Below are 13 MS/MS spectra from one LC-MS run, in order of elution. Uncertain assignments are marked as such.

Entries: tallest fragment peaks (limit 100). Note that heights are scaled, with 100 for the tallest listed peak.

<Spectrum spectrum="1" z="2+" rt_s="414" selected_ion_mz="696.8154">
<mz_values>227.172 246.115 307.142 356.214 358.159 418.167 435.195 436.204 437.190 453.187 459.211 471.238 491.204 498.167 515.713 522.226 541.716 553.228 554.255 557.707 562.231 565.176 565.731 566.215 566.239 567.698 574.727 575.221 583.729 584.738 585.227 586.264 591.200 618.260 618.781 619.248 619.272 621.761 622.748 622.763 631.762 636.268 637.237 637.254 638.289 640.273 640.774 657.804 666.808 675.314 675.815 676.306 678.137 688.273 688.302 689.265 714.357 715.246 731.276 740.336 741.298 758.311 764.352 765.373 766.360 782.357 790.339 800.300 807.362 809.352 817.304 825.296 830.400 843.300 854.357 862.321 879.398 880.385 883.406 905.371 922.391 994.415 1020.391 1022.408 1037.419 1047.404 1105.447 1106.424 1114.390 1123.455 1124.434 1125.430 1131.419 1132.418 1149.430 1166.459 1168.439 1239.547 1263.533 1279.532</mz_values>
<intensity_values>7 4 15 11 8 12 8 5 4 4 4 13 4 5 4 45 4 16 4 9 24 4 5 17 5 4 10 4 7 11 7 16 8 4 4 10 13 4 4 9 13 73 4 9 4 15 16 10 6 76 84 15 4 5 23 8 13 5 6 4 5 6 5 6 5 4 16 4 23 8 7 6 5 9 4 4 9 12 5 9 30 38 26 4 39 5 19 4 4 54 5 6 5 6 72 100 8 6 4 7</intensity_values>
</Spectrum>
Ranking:
- LIEDDK(carb)NSQC(cam)K 90%
Calculated mass: 1391.6351 Da
Bonds covered: 9 of 10
Peak identities: 227.172 -> b(2)+ | 307.142 -> y(2)+ | 356.214 -> b(3)+ | 358.159 -> int(IED) | 418.167 -> y(3)-NH3+ | 435.195 -> y(3)+ | 436.204 -> b(7)++ | 453.187 -> y(7)-NH3++ | 471.238 -> b(4)+ | 522.226 -> y(4)+ | 574.727 -> y(9)-H2O++ | 575.221 -> y(9)-NH3++ | 583.729 -> y(9)++ | 586.264 -> b(5)+ | 618.260 -> y(5)-H2O+ | 631.762 -> y(10)-NH3++ | 636.268 -> y(5)+ | 640.273 -> y(10)++ | 640.774 -> y(10)++ isotope | 688.302 -> prec-NH3++ | 740.336 -> b(6)-NH3+ | 790.339 -> y(6)-NH3+ | 807.362 -> y(6)+ | 905.371 -> y(7)-NH3+ | 922.391 -> y(7)+ | 1020.391 -> y(8)-NH3+ | 1037.419 -> y(8)+ | 1149.430 -> y(9)-NH3+ | 1166.459 -> y(9)+ | 1279.532 -> y(10)+

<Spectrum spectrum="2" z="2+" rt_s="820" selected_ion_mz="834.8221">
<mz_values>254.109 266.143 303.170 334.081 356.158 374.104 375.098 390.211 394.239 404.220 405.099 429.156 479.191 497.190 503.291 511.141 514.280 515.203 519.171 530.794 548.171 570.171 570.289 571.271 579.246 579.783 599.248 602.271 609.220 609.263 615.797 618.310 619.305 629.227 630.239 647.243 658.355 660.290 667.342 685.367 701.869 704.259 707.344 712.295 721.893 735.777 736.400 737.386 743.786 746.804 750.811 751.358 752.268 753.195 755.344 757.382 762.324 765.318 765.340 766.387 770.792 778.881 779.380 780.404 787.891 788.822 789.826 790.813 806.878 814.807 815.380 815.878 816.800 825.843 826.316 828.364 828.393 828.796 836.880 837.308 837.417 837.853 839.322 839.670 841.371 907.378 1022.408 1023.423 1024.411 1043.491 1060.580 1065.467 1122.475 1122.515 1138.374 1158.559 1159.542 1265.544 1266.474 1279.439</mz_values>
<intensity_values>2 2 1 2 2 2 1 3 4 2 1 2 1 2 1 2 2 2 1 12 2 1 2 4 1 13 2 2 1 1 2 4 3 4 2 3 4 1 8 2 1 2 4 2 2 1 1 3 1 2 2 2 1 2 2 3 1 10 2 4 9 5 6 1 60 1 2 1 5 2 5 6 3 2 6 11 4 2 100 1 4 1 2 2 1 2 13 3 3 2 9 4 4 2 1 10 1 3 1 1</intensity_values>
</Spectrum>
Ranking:
- GAC(cam)N(deam)GSVDC(cam)EDITNR 75%
- anything else 25%
Peak identities: 390.211 -> y(3)+ | 503.291 -> y(4)+ | 548.171 -> b(6)+ | 618.310 -> y(5)+ | 629.227 -> b(7)-H2O+ | 647.243 -> b(7)+ | 770.792 -> y(13)++ | 825.843 -> prec-H2O++ | 826.316 -> prec-NH3++ | 907.378 -> y(7)+ | 1022.408 -> y(8)+ | 1265.544 -> y(11)+ | 1279.439 -> b(12)+

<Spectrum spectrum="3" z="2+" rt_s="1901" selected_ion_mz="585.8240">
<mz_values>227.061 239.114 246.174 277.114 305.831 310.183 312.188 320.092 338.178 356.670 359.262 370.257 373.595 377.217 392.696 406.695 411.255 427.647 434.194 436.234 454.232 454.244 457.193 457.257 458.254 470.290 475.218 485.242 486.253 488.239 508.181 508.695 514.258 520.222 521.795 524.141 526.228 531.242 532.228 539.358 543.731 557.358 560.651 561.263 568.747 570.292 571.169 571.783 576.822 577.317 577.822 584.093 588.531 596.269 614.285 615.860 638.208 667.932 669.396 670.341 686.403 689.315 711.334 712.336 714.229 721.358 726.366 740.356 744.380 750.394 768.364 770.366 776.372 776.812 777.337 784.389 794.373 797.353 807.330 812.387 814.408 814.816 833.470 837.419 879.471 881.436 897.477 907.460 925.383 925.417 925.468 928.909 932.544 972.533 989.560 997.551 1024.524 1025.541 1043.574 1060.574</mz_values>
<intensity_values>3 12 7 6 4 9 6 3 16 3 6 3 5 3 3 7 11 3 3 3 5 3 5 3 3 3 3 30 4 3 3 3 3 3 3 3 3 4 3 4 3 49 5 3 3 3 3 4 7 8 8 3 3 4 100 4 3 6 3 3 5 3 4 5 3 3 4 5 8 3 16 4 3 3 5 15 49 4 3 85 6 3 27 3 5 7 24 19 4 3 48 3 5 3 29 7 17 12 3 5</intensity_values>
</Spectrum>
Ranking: no peptide assigned

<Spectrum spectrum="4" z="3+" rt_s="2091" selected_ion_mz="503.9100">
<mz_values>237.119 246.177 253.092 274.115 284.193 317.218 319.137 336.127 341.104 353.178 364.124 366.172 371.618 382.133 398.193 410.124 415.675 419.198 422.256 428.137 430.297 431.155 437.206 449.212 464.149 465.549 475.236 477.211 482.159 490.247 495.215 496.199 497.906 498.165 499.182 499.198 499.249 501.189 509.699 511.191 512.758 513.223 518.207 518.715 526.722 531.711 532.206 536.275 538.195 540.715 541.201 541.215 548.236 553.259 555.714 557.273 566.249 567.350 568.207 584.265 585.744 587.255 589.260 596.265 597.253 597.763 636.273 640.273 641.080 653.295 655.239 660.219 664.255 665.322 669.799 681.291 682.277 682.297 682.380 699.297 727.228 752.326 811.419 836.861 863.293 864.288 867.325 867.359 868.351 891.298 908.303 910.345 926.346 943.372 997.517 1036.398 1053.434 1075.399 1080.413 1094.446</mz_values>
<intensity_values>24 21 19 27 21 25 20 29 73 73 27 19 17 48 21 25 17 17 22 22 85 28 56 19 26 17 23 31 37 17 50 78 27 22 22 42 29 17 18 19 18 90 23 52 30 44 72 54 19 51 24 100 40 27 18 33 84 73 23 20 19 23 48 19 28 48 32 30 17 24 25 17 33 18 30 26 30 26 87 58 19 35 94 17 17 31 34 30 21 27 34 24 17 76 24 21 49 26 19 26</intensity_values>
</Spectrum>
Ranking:
- SLT(-h2o)NDWEDHLAVK 35%
- SLTND(-h2o)WEDHLAVK 30%
- S(-h2o)LTNDWEDHLAVK 25%
Peak identities for the first candidate: 246.177 -> y(2)+ | 284.193 -> int(LAV) | 317.218 -> y(3)+ | 366.172 -> int(DHL) | 382.133 -> int(EDH) | 398.193 -> b(4)+ | 430.297 -> y(4)+ | 437.206 -> y(11)+++ | 490.247 -> y(8)-H2O++ | 495.215 -> b(5)-H2O+ | 496.199 -> b(5)-NH3+ | 497.906 -> prec-H2O+++ | 499.249 -> y(8)++ | 513.223 -> b(5)+ | 531.711 -> b(9)-H2O++ | 532.206 -> b(9)-NH3++ | 540.715 -> b(9)++ | 567.350 -> y(5)+ | 568.207 -> int(WEDH) | 597.253 -> b(10)++ | 681.291 -> b(6)-H2O+ | 682.277 -> b(6)-NH3+ | 682.297 -> b(12)++ | 682.380 -> y(6)+ | 699.297 -> b(6)+ | 811.419 -> y(7)+ | 926.346 -> b(8)-NH3+ | 943.372 -> b(8)+ | 1080.413 -> b(9)+

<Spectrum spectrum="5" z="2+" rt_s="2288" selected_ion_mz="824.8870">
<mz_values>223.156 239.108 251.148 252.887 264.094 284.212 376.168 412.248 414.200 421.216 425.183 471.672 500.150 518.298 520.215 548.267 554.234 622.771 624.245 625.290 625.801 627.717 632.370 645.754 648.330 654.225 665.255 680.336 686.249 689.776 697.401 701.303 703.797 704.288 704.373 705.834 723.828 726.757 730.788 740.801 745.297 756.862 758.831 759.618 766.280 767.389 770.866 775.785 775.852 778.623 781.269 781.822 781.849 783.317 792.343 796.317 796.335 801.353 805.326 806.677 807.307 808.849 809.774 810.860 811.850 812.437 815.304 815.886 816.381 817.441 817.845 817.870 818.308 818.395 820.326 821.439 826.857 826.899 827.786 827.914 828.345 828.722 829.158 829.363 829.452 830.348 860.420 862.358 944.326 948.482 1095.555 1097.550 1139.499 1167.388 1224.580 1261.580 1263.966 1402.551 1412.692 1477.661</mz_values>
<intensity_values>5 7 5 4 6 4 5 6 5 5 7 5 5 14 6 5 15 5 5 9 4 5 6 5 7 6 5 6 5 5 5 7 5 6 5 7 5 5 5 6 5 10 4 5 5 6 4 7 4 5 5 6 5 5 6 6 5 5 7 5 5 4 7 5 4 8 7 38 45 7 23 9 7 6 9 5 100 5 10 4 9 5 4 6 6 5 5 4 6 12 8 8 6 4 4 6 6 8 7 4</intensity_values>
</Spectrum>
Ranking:
- HTWEFQTSNPVFR 85%
- anything else 15%
Calculated mass: 1647.7794 Da
Bonds covered: 6 of 12
Peak identities: 239.108 -> b(2)+ | 425.183 -> b(3)+ | 518.298 -> y(4)+ | 554.234 -> b(4)+ | 701.303 -> b(5)+ | 705.834 -> y(11)++ | 815.886 -> prec-H2O++ | 816.381 -> prec-NH3++ | 829.363 -> b(6)+ | 948.482 -> y(8)+ | 1095.555 -> y(9)+ | 1224.580 -> y(10)+

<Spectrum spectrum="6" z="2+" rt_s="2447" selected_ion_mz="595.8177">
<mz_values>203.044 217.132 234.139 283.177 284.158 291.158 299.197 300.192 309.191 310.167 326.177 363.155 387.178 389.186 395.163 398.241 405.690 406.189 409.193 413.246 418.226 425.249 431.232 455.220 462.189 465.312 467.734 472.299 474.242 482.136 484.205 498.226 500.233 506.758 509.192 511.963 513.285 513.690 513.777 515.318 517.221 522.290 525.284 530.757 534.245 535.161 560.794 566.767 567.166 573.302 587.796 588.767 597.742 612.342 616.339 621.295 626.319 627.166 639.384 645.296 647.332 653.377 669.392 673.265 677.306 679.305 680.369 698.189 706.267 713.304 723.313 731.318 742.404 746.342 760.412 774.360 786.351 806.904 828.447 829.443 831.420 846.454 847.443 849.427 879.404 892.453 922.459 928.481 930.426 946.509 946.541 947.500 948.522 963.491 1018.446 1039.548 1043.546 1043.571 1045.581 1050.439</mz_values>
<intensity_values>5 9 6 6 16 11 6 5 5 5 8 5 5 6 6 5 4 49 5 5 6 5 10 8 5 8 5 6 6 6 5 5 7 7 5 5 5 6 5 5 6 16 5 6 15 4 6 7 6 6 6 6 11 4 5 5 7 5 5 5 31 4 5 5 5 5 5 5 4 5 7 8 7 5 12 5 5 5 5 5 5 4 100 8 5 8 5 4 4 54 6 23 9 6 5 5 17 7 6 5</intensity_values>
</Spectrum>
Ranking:
- FPVSILQN(deam)GSK 95%
Calculated mass: 1189.6343 Da
Bonds covered: 8 of 10
Peak identities: 217.132 -> a(2)+ | 234.139 -> y(2)+ | 284.158 -> int(PVS) | 300.192 -> int(VSI) | 406.189 -> y(4)+ | 513.285 -> y(10)-H2O++ | 513.777 -> y(10)-NH3++ | 517.221 -> y(5)-NH3+ | 522.290 -> y(10)++ | 534.245 -> y(5)+ | 639.384 -> b(6)-H2O+ | 647.332 -> y(6)+ | 742.404 -> y(7)-H2O+ | 760.412 -> y(7)+ | 829.443 -> y(8)-H2O+ | 847.443 -> y(8)+ | 946.509 -> y(9)+ | 1043.571 -> y(10)+

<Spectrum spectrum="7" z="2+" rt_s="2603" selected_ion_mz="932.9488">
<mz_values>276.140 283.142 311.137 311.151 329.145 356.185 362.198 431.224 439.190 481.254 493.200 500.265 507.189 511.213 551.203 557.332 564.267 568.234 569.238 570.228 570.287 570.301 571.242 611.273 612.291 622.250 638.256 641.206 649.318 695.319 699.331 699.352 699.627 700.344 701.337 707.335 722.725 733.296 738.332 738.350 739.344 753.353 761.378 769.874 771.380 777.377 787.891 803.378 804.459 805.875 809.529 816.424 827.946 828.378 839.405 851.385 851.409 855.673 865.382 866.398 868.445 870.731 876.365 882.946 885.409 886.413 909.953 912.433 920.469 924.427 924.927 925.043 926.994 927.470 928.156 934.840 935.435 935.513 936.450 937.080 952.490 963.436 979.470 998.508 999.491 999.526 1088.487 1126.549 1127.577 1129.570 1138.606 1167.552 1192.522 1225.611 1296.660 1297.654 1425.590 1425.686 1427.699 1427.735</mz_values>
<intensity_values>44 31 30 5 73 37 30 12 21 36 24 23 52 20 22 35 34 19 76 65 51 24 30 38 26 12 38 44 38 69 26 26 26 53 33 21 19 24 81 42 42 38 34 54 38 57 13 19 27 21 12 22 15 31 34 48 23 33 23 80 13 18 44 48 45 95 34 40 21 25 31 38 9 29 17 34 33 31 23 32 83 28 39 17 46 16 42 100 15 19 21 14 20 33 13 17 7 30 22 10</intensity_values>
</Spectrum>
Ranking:
- YFQEAVQLWEAHQSK with an M+1 precursor 99%
Calculated mass: 1862.8951 Da
Bonds covered: 10 of 14
Peak identities: 283.142 -> a(2)+ | 311.137 -> b(2)+ | 362.198 -> y(3)+ | 439.190 -> b(3)+ | 481.254 -> y(4)-H2O+ | 551.203 -> b(4)-NH3+ | 568.234 -> b(4)+ | 569.238 -> b(4)+ isotope | 570.301 -> y(5)+ | 622.250 -> b(5)-NH3+ | 699.352 -> y(6)+ | 738.350 -> b(6)+ | 777.377 -> y(13)++ | 866.398 -> b(7)+ | 885.409 -> y(7)+ | 886.413 -> y(7)+ isotope | 979.470 -> b(8)+ | 998.508 -> y(8)+ | 1126.549 -> y(9)+ | 1225.611 -> y(10)+ | 1296.660 -> y(11)+ | 1297.654 -> y(11)+ isotope | 1425.686 -> y(12)+

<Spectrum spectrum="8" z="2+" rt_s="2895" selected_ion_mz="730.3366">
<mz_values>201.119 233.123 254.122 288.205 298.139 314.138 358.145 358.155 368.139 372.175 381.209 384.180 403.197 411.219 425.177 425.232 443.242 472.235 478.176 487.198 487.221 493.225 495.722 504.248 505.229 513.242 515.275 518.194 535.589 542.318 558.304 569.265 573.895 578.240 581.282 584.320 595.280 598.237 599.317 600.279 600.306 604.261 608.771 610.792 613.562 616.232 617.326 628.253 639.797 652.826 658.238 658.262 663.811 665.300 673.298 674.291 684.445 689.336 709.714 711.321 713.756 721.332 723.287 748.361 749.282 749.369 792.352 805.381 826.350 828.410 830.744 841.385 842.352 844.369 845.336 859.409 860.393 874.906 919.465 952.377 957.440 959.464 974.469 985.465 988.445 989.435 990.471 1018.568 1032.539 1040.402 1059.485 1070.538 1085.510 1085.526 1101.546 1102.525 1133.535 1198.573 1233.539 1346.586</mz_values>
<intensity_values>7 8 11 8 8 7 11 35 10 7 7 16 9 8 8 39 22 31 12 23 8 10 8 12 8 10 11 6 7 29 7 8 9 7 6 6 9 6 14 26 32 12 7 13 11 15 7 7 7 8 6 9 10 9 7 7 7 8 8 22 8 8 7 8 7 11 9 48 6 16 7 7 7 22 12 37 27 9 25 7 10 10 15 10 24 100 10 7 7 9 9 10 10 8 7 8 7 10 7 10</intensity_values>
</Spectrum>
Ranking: no confident match

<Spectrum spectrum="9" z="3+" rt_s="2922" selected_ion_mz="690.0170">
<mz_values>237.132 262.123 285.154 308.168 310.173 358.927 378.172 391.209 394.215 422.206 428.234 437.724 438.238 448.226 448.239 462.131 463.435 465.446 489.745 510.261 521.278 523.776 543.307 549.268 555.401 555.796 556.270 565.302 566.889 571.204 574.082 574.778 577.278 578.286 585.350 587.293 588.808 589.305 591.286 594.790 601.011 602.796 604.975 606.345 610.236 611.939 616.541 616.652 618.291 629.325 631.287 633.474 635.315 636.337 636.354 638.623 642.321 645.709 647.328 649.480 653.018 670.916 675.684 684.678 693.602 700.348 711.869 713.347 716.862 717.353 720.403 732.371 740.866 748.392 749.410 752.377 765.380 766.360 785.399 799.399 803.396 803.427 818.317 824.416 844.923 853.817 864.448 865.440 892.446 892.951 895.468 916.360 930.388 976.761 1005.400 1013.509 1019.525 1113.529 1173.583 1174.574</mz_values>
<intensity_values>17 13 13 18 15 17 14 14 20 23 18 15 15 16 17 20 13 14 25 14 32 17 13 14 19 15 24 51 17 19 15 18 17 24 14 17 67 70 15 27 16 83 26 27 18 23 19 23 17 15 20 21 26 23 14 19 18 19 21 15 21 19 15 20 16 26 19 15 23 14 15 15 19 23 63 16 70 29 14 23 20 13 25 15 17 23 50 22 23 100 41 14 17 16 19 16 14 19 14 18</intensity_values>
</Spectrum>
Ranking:
- NAVHVNLFET(-h2o)PVEAQYVR 25%
- NAVHVNLFE(-h2o)TPVEAQYVR 15%
- anything else 60%
Peak identities for the first candidate: 285.154 -> b(3)+ | 394.215 -> a(4)+ | 422.206 -> b(4)+ | 448.239 -> b(8)++ | 521.278 -> b(5)+ | 565.302 -> y(4)+ | 578.286 -> y(10)-H2O++ | 587.293 -> y(10)++ | 602.796 -> b(11)++ | 618.291 -> b(6)-NH3+ | 635.315 -> b(6)+ | 636.337 -> y(5)+ | 716.862 -> b(13)++ | 748.392 -> b(7)+ | 752.377 -> b(14)++ | 765.380 -> y(6)+ | 864.448 -> y(7)+ | 892.446 -> y(15)++ | 895.468 -> b(8)+ | 1173.583 -> y(10)+

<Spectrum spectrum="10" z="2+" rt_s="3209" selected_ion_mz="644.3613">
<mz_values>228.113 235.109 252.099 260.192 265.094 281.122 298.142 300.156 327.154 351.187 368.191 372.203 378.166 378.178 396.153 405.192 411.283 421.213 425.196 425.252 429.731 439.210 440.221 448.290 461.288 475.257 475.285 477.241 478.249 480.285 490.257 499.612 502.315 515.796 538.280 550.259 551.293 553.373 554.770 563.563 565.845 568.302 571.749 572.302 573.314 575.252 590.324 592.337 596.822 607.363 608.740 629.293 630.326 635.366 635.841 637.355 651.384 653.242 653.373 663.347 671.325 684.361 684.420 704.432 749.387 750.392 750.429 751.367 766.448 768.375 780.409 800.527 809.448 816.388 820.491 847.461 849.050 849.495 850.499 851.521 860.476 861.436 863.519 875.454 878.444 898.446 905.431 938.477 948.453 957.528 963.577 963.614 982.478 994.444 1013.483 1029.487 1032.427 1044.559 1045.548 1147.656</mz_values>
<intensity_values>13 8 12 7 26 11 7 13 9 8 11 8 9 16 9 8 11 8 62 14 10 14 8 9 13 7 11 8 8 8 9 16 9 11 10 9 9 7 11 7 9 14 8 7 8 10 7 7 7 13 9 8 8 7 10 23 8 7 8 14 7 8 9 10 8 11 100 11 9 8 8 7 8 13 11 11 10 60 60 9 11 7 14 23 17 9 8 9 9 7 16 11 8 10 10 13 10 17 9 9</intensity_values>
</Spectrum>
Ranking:
- GT(-h2o)GGALVLVLYDK 85%
- anything else 15%
Calculated mass: 1286.7234 Da
Bonds covered: 5 of 12
Peak identities: 421.213 -> b(6)-H2O+ | 425.196 -> y(3)+ | 425.252 -> y(7)++ | 538.280 -> y(4)+ | 635.841 -> prec-NH3++ | 750.429 -> y(6)+ | 849.495 -> y(7)+ | 850.499 -> y(7)+ isotope | 863.519 -> b(10)+ | 1147.656 -> y(11)+

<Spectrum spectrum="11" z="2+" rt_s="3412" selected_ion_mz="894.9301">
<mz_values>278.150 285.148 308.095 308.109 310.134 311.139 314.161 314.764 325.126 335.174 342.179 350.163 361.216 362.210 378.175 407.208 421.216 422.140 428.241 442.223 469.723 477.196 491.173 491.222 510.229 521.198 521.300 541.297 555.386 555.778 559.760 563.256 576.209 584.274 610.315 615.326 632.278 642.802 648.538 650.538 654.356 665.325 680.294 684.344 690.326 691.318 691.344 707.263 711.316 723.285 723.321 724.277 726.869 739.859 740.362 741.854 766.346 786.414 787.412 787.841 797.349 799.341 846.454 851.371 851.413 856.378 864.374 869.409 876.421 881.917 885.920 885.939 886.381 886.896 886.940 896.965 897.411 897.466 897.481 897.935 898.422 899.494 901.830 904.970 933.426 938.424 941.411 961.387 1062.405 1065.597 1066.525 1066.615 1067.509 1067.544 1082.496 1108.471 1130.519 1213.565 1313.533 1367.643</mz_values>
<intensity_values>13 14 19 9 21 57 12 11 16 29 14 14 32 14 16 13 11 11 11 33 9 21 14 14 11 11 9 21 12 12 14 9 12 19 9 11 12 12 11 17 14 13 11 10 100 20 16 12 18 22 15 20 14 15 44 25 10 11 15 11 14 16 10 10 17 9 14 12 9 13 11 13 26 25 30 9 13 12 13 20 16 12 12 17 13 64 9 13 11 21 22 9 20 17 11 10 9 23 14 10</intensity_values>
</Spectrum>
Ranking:
- FYVPDTKPSMFDVSR 40%
- anything else 60%
Peak identities: 311.139 -> b(2)+ | 361.216 -> y(3)+ | 442.223 -> int(PDTK) | 469.723 -> y(8)++ | 690.326 -> y(12)++ | 723.321 -> b(6)+ | 739.859 -> y(13)++ | 799.341 -> b(14)-NH3++ | 851.413 -> b(7)+ | 885.920 -> prec-H2O++ | 938.424 -> y(8)+ | 1066.525 -> y(9)+

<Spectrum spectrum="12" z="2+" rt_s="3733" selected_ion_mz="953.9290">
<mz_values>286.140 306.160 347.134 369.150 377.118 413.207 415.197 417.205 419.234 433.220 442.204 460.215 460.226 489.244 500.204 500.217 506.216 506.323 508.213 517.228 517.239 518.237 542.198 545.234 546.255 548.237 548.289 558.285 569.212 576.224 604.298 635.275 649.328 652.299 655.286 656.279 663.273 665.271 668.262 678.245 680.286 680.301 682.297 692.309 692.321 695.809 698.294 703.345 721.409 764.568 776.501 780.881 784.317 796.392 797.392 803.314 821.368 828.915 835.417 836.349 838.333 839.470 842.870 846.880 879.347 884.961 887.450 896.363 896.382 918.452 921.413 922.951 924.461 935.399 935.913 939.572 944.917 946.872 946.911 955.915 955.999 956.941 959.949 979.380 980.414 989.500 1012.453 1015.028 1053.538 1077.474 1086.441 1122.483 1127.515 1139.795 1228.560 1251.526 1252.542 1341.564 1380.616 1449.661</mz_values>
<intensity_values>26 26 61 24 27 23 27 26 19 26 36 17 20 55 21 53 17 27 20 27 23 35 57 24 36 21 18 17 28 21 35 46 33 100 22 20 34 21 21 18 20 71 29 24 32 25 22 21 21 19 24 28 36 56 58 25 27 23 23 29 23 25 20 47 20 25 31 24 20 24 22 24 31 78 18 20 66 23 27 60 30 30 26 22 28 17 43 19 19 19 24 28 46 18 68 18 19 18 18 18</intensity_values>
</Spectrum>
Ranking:
- TNMLGYTDSQFTELMR 99%
Calculated mass: 1905.8601 Da
Bonds covered: 10 of 15
Peak identities: 306.160 -> y(2)+ | 347.134 -> b(3)+ | 442.204 -> b(4)-H2O+ | 460.226 -> b(4)+ | 489.244 -> a(5)+ | 500.217 -> b(5)-NH3+ | 517.239 -> b(5)+ | 548.289 -> y(4)+ | 649.328 -> y(5)+ | 663.273 -> b(6)-NH3+ | 680.301 -> b(6)+ | 695.809 -> y(11)++ | 780.881 -> y(13)++ | 796.392 -> y(6)+ | 797.392 -> y(6)+ isotope | 879.347 -> b(8)-NH3+ | 896.382 -> b(8)+ | 924.461 -> y(7)+ | 944.917 -> prec-H2O++ | 1341.564 -> b(12)-H2O+

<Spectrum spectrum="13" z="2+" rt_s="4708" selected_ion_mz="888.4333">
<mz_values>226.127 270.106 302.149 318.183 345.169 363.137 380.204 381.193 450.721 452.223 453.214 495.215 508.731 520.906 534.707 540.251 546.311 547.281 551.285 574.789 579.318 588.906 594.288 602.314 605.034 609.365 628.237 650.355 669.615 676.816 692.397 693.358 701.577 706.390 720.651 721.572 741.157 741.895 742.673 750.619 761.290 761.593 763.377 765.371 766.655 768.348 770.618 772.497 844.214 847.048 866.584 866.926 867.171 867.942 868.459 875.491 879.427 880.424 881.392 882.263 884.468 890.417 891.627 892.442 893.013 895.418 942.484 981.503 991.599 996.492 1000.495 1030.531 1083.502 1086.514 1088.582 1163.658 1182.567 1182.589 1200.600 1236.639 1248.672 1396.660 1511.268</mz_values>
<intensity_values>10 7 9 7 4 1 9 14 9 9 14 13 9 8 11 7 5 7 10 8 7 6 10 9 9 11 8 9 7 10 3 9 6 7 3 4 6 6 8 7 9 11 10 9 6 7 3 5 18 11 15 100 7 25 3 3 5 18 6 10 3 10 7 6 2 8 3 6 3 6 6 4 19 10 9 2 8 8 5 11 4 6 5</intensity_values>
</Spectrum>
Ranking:
- HAK(carb)DVVSDLIDSFMR 35%
- (carb)-HAKDVVSDLIDSFMR 5%
- anything else 60%
Peak identities for the first candidate: 380.204 -> b(3)+ | 453.214 -> y(3)+ | 540.251 -> y(4)+ | 594.288 -> b(5)+ | 693.358 -> b(6)+ | 763.377 -> b(7)-NH3+ | 768.348 -> y(6)+ | 879.427 -> prec-H2O++ | 895.418 -> b(8)+ | 996.492 -> y(8)+ | 1083.502 -> y(9)+ | 1182.589 -> y(10)+ | 1236.639 -> b(11)+ | 1396.660 -> y(12)+

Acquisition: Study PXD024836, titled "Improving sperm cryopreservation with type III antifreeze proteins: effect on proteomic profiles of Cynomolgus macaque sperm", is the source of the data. Experimental condition: organism: Macaca fascicularis; material: sperm. Protease for the digest: trypsin. MS used: timsTOF Pro.